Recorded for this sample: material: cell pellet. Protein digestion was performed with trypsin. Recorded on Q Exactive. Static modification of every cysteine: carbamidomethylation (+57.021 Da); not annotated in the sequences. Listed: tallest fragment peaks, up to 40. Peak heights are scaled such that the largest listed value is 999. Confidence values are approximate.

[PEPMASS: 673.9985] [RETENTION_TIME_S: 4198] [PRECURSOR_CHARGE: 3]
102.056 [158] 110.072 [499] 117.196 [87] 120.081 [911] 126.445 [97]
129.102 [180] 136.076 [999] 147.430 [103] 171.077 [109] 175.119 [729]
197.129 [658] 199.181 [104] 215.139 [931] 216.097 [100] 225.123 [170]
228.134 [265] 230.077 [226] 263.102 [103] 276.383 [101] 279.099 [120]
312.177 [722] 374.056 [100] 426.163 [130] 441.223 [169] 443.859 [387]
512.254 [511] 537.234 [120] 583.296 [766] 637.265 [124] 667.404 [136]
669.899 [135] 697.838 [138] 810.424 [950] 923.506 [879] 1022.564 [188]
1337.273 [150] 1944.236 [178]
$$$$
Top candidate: ELDNTFDYVINLAAEHR (confidence 99%)
Molecular formula: C89H134N24O30
Mass error: +1.9 ppm
Order not shown by the fragments: E1-Y8, N11-L12
Fragment annotation:
ion	m/z
y1 +R	175.119
y2 +H	312.177
y3 +E	441.223
y4 +A	512.254
y5 +A	583.296
y7 +NL	810.424
y8 +I	923.506
y9 +V	1022.564
b2-H2O	225.123
a1	102.056
a2	215.139
int(NT)	216.097
int(IN)	228.134
int(DN)	230.077
int(FD)	263.102
int(DY)	279.099
int(FDY)	426.163
Imm-H	110.072
Imm-F	120.081
Imm-Y	136.076